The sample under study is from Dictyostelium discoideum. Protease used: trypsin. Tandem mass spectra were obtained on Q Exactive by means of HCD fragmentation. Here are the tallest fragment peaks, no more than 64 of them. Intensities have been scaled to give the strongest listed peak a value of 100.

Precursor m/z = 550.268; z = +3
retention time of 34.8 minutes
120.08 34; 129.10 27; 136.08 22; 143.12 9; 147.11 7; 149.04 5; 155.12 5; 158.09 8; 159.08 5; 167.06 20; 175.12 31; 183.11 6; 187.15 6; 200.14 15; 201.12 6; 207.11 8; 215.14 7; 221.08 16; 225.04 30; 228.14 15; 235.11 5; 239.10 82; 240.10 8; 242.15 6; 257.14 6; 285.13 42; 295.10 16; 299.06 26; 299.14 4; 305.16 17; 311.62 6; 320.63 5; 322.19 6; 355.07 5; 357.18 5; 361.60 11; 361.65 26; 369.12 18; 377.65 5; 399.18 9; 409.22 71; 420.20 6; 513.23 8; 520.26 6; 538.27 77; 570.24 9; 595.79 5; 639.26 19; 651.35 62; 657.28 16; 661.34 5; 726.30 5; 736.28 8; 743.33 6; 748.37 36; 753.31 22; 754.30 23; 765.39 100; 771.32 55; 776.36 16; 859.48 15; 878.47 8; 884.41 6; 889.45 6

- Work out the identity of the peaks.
  y1 +R 175.12
y2 +F 322.19
y3 +S 409.22
y4 +E 538.27
y5 +L 651.35
y6 +N 765.39
y7 +I 878.47
b2 +FH 285.13
b3 +N 399.18
b4 +N 513.23
b5 +G 570.24
b6 +S 657.28
b7 +N 771.32
b8 +I 884.41
y1-NH3 158.09
y2-NH3 305.16
y4-H2O 520.26
y6-NH3 748.37
b6-H2O 639.26
b6-NH3++ 320.63
b7-H2O 753.31
b7-NH3 754.30
b7-NH3++ 377.65
a2 257.14
internal NI-CO 200.14
internal SF-CO 207.11
internal NI 228.14
internal SF 235.11
internal NLE 357.18
imm. F 120.08

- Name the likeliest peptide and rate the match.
  - FHNNGSNINLESFR [0.99]

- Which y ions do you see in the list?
  y1, y2, y3, y4, y5, y6 and y7.

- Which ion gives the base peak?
  mz=765.39; ion=y6; description=the last 6 residues (NLESFR), charge 1+